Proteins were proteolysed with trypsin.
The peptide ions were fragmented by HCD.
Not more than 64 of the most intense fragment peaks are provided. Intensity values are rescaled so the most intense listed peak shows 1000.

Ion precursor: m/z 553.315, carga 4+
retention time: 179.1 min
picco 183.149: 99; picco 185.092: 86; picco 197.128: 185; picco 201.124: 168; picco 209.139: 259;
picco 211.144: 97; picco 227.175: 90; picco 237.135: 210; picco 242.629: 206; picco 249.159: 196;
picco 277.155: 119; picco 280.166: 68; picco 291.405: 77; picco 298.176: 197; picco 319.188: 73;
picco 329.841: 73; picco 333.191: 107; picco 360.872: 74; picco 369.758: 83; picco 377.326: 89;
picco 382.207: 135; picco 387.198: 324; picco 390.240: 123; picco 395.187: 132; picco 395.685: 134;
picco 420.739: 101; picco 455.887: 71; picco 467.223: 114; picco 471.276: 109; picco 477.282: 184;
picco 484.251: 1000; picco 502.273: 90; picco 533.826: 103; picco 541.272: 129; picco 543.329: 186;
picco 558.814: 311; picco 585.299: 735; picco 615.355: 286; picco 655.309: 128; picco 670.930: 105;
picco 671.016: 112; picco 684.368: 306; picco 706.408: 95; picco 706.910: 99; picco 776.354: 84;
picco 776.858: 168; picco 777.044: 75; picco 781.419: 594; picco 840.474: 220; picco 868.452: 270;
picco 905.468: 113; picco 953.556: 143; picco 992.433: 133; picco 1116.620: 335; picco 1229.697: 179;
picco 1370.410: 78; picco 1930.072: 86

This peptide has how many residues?
20 residues in total.

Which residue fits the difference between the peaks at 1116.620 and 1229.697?
Delta = 113.077; match: leucine or isoleucine (L/I) (residue mass 113.084).

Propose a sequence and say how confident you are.
AKHFGLSVIYLISPVTPPDR (secure)

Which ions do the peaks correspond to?
185.092 internal SP, 197.128 internal PV, 201.124 internal LS, 227.175 internal LI, 242.629 y4(2+), 249.159 internal IY-28, 277.155 internal IY, 280.166 internal ISP-18, 298.176 internal ISP, 319.188 b3-18, 382.207 y7-18(2+), 387.198 y3, 390.240 internal IYL, 420.739 b8(2+), 467.223 y4-17, 477.282 b9(2+), 484.251 y4, 558.814 b10(2+), 585.299 y5, 615.355 b11(2+), 684.368 y6, 706.408 b13-18(2+), 706.910 b13-18(2+) M+1, 781.419 y7, 840.474 b8, 868.452 y8, 953.556 b9, 1116.620 b10, 1229.697 b11